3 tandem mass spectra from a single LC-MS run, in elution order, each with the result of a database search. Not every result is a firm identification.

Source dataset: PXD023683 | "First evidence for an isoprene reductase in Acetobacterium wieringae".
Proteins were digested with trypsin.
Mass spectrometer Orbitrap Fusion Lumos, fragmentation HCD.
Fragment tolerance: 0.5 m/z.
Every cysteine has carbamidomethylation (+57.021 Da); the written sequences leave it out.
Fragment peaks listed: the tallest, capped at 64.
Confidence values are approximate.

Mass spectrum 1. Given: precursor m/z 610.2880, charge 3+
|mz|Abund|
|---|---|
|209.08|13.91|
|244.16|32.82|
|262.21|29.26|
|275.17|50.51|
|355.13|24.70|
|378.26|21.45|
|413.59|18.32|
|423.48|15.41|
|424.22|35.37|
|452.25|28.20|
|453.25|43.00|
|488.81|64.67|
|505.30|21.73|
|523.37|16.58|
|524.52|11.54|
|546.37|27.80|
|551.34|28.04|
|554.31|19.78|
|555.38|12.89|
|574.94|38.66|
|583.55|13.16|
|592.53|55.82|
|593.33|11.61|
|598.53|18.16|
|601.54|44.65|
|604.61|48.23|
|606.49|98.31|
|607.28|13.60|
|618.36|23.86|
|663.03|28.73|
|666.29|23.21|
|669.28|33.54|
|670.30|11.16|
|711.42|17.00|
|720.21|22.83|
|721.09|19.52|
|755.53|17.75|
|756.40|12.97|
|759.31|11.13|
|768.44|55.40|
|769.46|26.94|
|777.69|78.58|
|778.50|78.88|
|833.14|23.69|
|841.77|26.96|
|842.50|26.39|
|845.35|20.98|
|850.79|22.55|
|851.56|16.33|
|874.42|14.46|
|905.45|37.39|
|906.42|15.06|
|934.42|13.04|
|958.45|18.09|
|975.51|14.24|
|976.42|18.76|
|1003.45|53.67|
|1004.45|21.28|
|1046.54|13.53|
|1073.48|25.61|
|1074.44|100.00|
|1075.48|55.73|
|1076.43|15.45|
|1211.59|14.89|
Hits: {"YFRDEYEAHIN[+0.9840]DKK": 0.95}
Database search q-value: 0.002 | Neutral mass: 1827.842 Da | Order taken from the database: Y1-Y6
Annotation: y2 +KK at 275.17, y4 +N[+0.9840]D at 505.30, y5 +I at 618.36, y6 +H at 755.53, y6++ at 378.26, y7++ +A at 413.59, b6 at 874.42, b7 +E at 1003.45, b8 +A at 1074.44, b9 +H at 1211.59, b9++ at 606.49, b10++ +I at 663.03, b11++ +N[+0.9840] at 720.21, b12++ +D at 777.69, b13++ +K at 841.77, a4 at 554.31, b5 or b11-H2O++ at 711.42, parent-H2O+++ at 604.61, b7 isotope at 1004.45, b8 isotope at 1075.48

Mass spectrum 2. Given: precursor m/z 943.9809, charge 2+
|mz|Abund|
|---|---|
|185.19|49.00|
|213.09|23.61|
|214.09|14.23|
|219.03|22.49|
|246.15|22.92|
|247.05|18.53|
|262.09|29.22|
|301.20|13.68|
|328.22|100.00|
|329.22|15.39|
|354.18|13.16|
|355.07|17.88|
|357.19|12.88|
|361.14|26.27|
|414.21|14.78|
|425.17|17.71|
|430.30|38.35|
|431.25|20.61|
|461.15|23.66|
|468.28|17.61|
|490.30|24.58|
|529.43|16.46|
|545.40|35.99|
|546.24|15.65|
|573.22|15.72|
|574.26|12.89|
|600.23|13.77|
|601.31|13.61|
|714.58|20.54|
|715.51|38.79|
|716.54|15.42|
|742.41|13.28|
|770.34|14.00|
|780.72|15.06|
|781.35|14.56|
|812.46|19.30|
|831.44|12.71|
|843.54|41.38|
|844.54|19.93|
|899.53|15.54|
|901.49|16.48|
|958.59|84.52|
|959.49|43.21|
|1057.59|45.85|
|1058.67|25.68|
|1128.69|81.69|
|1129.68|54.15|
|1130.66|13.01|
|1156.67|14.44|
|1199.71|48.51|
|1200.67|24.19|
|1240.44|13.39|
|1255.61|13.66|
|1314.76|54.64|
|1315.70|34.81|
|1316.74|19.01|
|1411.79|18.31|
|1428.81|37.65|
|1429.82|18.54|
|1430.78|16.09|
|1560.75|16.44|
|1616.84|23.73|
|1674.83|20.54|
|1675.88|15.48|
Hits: {"IVDMNN[+0.9840]AAVDQGIDALVK": 0.65, "IVDMN[+0.9840]NAAVDQGIDALVK": 0.25}
Neutral mass: 1885.947 Da
Annotation for the first candidate: y2 +VK at 246.15, y4 +AL at 430.30, y5 +D at 545.40, y7 +GI at 715.51, y8 +Q at 843.54, y9 +D at 958.59, y10 +V at 1057.59, y10++ at 529.43, y11 +A at 1128.69, y12 +A at 1199.71, y13 +N[+0.9840] at 1314.76, y14 +N at 1428.81, y15++ +M at 780.72, y16 +D at 1674.83, b2 +IV at 213.09, b3 +D at 328.22, b5 +MN at 573.22, y14-NH3 at 1411.79, b7-NH3 at 742.41, b8-H2O at 812.46, a2 at 185.19, a9 at 901.49, y5 isotope at 546.24, y7 isotope at 716.54, y8 isotope at 844.54, y9 isotope at 959.49, y10 isotope at 1058.67, y11 isotope at 1129.68, y12 isotope at 1200.67, y13 isotope at 1315.70, y14 isotope at 1429.82, y16 isotope at 1675.88

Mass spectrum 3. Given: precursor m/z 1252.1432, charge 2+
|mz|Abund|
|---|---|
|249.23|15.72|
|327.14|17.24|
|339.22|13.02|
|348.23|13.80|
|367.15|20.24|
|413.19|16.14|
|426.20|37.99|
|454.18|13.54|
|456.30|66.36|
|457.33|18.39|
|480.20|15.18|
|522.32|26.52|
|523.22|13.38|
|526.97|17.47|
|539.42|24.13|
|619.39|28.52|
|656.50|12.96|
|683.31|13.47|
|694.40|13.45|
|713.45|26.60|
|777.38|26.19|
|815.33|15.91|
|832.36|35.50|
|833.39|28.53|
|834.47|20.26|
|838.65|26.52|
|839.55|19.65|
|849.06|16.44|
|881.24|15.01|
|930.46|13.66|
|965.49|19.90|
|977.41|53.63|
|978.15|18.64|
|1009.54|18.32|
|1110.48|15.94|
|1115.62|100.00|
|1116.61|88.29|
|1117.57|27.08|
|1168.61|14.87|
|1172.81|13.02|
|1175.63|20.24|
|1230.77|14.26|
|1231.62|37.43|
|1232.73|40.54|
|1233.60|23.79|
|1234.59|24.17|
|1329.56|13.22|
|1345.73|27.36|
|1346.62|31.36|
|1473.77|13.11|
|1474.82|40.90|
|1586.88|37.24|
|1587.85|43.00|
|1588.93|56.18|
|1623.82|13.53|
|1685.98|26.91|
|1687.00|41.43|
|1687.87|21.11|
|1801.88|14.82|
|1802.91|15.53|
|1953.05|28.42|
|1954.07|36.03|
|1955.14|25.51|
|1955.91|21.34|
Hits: {"VLNVLVENYNIGPISTPEADM[+15.9949]AK": 0.90}
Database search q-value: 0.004 | Neutral mass: 2502.272 Da | Termini: one end was not made by the enzyme | Order taken from the database: V1-N3, V6-N10, P13-I14, S15-T16, P17-E18, D20-K23
Annotation: y4 at 480.20, y7 +PEA at 777.38, y9 +ST at 965.49, y11 +PI at 1175.63, y12 +G at 1232.73, y13 +I at 1345.73, b3 +VLN at 327.14, b4 +V at 426.20, b5 +L at 539.42, b18 at 1953.05, y3-NH3 at 348.23, b5-NH3 at 522.32, y12 isotope at 1233.60, b18 isotope at 1954.07